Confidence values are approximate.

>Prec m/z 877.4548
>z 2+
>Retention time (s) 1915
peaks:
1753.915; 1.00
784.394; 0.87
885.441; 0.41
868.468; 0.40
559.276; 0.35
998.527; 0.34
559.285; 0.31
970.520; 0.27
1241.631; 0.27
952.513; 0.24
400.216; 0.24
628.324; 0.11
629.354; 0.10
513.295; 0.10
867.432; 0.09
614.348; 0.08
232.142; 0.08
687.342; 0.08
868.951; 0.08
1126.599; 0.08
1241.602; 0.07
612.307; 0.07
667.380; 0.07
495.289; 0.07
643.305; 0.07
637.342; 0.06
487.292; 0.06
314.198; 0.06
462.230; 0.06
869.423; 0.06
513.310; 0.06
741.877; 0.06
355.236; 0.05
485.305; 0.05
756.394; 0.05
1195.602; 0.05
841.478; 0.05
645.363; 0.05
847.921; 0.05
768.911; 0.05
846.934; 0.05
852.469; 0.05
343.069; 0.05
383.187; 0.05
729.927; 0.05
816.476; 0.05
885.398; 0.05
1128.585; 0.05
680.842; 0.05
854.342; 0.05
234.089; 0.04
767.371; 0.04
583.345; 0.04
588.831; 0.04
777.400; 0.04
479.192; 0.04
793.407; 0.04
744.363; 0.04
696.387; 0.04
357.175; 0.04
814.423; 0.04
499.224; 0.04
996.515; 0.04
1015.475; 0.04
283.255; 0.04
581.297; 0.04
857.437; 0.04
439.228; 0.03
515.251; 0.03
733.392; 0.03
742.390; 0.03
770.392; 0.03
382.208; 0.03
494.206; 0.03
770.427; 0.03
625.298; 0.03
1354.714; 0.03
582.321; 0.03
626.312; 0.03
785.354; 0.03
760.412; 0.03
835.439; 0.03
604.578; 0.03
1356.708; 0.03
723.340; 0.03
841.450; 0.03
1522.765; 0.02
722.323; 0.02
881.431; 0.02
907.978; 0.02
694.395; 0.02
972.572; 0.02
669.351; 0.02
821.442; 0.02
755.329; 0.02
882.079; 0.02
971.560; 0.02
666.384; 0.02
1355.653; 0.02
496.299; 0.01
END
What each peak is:
  232.14 y2
  462.23 y4
  559.29 y5
  687.34 y6
  784.39 y7
  885.44 y8
  998.53 y9
  1126.60 y10
  1241.60 y11
  1354.71 y12
  741.88 y13^2+
  777.40 y14^2+
  400.22 b4
  513.31 b5
  628.32 b6
  756.39 b7
  970.52 b9
  1522.77 b14
  767.37 y7-NH3
  867.43 y8-H2O
  612.31 y11-H2O^2+
  669.35 y12-NH3^2+
  382.21 b4-H2O
  383.19 b4-NH3
  495.29 b5-H2O
  952.51 b9-H2O
  485.31 a5
  868.47 prec-H2O^2+
  868.95 prec-NH3^2+
  1753.92 prec
  357.18 internal-QID
Suggested sequence: ISAQIDQLTPQPTEGR [99%]
PTMs: none
Calculated mass: 1752.9006 Da
Backbone bonds with an ion: 12 of 15
Species: Caulobacter vibrioides
Measured neutral mass: 1752.895 Da
Residues whose order the peaks leave open: I1-S2, T13-E14, G15-R16

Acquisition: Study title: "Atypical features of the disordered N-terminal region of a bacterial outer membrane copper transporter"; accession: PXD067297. The biological material was derived from Caulobacter vibrioides NA1000. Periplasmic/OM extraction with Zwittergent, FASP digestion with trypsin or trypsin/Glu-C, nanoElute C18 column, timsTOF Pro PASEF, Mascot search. Conditions of this sample: strain: NA1000; medium: PYE. Digestion: trypsin. Spectrometer: timsTOF Pro.